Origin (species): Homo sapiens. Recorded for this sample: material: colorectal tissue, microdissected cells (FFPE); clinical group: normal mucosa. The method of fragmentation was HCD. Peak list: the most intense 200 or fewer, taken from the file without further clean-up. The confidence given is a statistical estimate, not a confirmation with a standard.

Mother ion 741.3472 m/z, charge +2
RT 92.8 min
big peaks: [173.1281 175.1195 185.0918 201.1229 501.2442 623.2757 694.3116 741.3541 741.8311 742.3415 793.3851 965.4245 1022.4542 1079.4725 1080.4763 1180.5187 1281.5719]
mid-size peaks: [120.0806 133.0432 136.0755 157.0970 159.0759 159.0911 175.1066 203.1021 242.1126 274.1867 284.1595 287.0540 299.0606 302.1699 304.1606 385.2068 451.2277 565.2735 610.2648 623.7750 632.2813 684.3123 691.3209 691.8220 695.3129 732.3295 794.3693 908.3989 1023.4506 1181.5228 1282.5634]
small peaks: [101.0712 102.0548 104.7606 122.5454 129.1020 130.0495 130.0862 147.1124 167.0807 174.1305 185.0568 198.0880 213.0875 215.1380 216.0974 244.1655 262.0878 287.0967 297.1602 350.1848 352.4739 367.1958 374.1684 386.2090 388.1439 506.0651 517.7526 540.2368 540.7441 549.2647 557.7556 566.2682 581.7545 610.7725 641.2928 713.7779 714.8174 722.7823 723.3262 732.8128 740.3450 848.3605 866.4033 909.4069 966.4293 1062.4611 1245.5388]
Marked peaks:
- y1, 175.1195
- y2, 304.1606
- y3, 451.2277
- y4, 565.2735
- y5, 694.3116
- y6, 793.3851
- y7, 908.3989
- y8, 965.4245
- y9, 1022.4542
- y10, 1079.4725
- y10 2+, 540.2368
- y11, 1180.5187
- y12, 1281.5719
- y12 2+, 641.2928
- b2, 201.1229
- b3, 302.1699
- y10-NH3, 1062.4611
- y11-H2O 2+, 581.7545
- y12-H2O 2+, 632.2813
- b3-H2O, 284.1595
- b4-H2O, 385.2068
- a2, 173.1281
- precursor-H2O 2+, 732.3295
- int TG, 159.0759
- int TT-CO, 175.1066
- int TT-H2O, 185.0918
- int TGG-H2O, 198.0880
- int TT, 203.1021
- int LT, 215.1380
- int TGG, 216.0974
- int GGGD, 287.0967
- immonium E, 102.0548
- immonium F, 120.0806
- a2 13C, 174.1305
- b4-H2O 13C, 386.2090
- y5 13C, 695.3129
- y7 13C, 909.4069
- y8 13C, 966.4293
- y9 13C, 1023.4506
- y10 13C, 1080.4763
- y11 13C, 1181.5228
Leading candidate: SLTTGGGDVENFER (confidence 99%)
Modifications: none
Molecular formula: C61H96N18O25
Precursor error: +0.3 ppm
Share of listed intensity explained: 62%
Protein match: Alpha- and gamma-adaptin-binding protein p34 (AAGAB, Q6PD74)
Protein's organism: Homo sapiens
Precursor neutral mass: 1480.680 Da
Order not shown by the fragments: S1-L2